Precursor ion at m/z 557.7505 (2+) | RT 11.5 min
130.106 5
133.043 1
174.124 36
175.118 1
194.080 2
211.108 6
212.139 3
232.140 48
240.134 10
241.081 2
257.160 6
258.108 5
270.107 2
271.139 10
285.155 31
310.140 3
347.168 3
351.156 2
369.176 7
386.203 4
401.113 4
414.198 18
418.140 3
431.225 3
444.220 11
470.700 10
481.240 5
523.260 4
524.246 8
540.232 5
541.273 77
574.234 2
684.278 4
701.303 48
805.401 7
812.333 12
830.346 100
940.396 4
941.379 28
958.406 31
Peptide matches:
1. [+57.0215]-VQEC[+57.0215]PPDGR (90%)
Explained intensity: 82%
Backbone bonds with an ion: 8 of 8
Taxon: Mus musculus
Annotated peaks: 175.118 y1, 232.140 y2, 347.168 y3, 444.220 y4, 541.273 y5, 271.139 y5 2+, 701.303 y6, 351.156 y6 2+, 830.346 y7, 958.406 y8, 285.155 b2, 414.198 b3, 574.234 b4, 523.260 y5-H2O, 524.246 y5-NH3, 684.278 y6-NH3, 812.333 y7-H2O, 941.379 y8-NH3, 470.700 y8-H2O 2+, 257.160 a2, 386.203 a3, 258.108 internal QE, 270.107 internal PDG, 310.140 internal PPD, 418.140 internal QEC[+57.0215], 133.043 C(cam) immonium

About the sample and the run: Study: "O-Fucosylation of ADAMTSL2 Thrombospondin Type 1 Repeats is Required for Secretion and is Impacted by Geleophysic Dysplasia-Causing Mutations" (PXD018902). Biological source: Mus musculus. Conditions of this sample: strain: HEK293T (expression host); material: purified recombinant ADAMTSL2-Myc-6xHis protein. The protease used was trypsin. The instrument was Q Exactive, and the fragmentation method was HCD.